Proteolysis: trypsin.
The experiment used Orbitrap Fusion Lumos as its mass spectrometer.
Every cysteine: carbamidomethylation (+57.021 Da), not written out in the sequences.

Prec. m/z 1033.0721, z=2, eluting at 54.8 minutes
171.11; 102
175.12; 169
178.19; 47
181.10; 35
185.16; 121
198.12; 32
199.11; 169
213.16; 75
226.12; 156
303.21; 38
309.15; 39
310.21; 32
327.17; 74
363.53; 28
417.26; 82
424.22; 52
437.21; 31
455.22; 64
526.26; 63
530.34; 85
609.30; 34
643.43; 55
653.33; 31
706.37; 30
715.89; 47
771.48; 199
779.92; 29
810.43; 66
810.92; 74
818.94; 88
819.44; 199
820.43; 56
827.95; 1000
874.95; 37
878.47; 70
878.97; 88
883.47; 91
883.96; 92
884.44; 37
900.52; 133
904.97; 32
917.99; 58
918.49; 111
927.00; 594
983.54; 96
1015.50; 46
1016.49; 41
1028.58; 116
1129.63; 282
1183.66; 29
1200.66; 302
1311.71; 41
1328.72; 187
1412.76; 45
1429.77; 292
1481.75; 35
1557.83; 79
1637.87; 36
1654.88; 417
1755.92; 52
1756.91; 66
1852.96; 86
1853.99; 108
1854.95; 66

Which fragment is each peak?
171.11 [internal PT-CO]; 175.12 [y1]; 181.10 [internal PT-H2O]; 185.16 [a2]; 198.12 [internal PQ-CO]; 199.11 [internal PT]; 213.16 [b2]; 226.12 [internal PQ]; 303.21 [y2]; 309.15 [internal TPQ-H2O]; 310.21 [b3]; 327.17 [internal TPQ]; 417.26 [y3]; 424.22 [internal PTPQ]; 455.22 [internal PQTQ]; 530.34 [y4]; 643.43 [y5]; 653.33 [internal PTPQTQ]; 771.48 [y7]; 818.94 [y15-H2O^2]; 819.44 [y15-NH3^2]; 827.95 [y15^2]; 878.47 [y16^2]; 878.97 [y16^2+i]; 900.52 [y8]; 917.99 [y17-H2O^2]; 918.49 [b9-H2O]; 927.00 [y17^2]; 983.54 [y18^2]; 1028.58 [y9]; 1129.63 [y10]; 1200.66 [y11]; 1311.71 [y12-NH3]; 1328.72 [y12]; 1412.76 [y13-NH3]; 1429.77 [y13]; 1557.83 [y14]; 1637.87 [y15-NH3]; 1654.88 [y15]; 1755.92 [y16]; 1756.91 [y16+i]; 1852.96 [y17]

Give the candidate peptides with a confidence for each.
VLPTPQTQATQEGALLNKR (prob. 99%)

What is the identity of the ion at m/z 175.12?
m/z 175.12 = y1; the last residue (R), charge 1+.